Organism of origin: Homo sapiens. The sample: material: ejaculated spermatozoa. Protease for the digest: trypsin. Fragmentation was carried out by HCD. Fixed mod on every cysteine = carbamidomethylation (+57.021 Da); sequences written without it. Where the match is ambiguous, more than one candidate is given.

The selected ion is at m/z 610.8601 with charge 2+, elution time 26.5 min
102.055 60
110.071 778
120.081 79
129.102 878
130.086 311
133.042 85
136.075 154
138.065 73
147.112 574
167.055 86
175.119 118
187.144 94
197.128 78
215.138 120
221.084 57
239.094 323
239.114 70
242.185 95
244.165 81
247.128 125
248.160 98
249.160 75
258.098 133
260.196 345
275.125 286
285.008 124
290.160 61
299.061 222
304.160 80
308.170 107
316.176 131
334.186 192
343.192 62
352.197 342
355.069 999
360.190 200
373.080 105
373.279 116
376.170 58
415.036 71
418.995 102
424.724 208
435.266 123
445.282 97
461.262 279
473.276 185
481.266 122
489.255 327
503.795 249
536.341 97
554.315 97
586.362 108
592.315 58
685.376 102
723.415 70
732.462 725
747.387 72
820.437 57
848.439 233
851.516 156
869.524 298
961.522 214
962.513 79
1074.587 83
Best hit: LTHHPVYILK
Estimated probability: 99%
Mods: none | Mass error: -1.7 ppm | Intensity explained: 68% | Bonds covered: 8 of 9 | From protein: Serine/threonine/tyrosine-interacting-like protein 1 (STYXL1, Q9Y6J8) | Taxon: Homo sapiens | Order taken from the database: P5-V6
Labelled peaks: 110.071 imm. H, 129.102 y1-H2O, 130.086 y1-NH3, 136.075 imm. Y, 147.112 y1, 187.144 a2, 197.128 b2-H2O, 215.138 b2, 239.114 internal-TH, 242.185 y2-H2O, 247.128 internal-HH-CO, 260.196 y2, 275.125 internal-HH, 334.186 b3-H2O, 343.192 b6++, 352.197 b3, 360.190 internal-PVY, 373.279 y3, 376.170 internal-THH, 424.724 b7++, 435.266 y7++, 461.262 a4, 473.276 internal-PVYI, 481.266 b8++, 489.255 b4, 503.795 y8++, 536.341 y4, 554.315 y9++, 586.362 internal-PVYIL, 685.376 b6, 732.462 y6, 848.439 b7, 869.524 y7, 961.522 b8